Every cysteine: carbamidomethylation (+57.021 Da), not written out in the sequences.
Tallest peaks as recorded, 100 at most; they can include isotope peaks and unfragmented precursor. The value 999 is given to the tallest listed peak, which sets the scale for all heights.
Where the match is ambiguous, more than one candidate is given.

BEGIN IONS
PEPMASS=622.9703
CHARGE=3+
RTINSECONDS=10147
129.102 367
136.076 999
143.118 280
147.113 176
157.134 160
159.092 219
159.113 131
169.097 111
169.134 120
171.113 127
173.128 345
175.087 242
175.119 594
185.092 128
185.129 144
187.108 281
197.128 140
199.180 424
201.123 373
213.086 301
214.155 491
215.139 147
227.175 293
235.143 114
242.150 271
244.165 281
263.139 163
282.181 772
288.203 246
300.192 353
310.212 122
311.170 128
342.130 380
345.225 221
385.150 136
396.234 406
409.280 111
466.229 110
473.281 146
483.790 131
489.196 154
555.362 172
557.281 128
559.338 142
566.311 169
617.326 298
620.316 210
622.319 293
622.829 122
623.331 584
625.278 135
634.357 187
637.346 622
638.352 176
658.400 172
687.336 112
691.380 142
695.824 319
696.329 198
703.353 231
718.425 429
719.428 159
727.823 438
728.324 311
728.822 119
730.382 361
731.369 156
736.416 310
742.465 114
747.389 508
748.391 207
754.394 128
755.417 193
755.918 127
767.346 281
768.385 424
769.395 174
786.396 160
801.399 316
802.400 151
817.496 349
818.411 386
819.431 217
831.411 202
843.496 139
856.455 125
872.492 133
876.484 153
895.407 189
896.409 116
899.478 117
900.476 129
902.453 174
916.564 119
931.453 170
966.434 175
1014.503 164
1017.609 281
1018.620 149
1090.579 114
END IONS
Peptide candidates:
- VSLLPDEFAQM[+15.9949]M[+15.9949]QGIR [very likely, 90%]
Elemental formula: C80H131N21O26S2
Mass error: -6.7 ppm
Cleavages seen: 12 of 15
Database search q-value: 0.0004
Neutral mass: 1865.889 Da
Order not fixed by the main ion series: V1-S2, P5-E7
Marked peaks: 159.113 a2+ | 169.097 b2-H2O+ | 175.119 y1+ | 187.108 b2+ | 282.181 b3-H2O+ | 288.203 y2+ | 300.192 b3+ | 342.130 int PDE | 345.225 y3+ | 473.281 y4+ | 489.196 int PDEF | 620.316 y5+ | 695.824 y12-CH4SO++ | 696.329 y12-CH4SO++ 13C | 703.353 y6-CH4SO+ | 727.823 y12++ | 728.324 y12++ 13C | 728.822 y12++ 13C2 | 754.394 b7+ | 767.346 y6+ | 831.411 y7-CH4SO+ | 895.407 y7+ | 896.409 y7+ 13C | 902.453 y8-CH4SO+ | 966.434 y8+

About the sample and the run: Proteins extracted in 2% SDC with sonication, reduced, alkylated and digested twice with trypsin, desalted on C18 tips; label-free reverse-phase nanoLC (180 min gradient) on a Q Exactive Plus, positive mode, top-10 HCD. The sample: organism: Synechococcus; treatment: uninfected. Digestion of the proteins employed trypsin. Peptide fragmentation: HCD.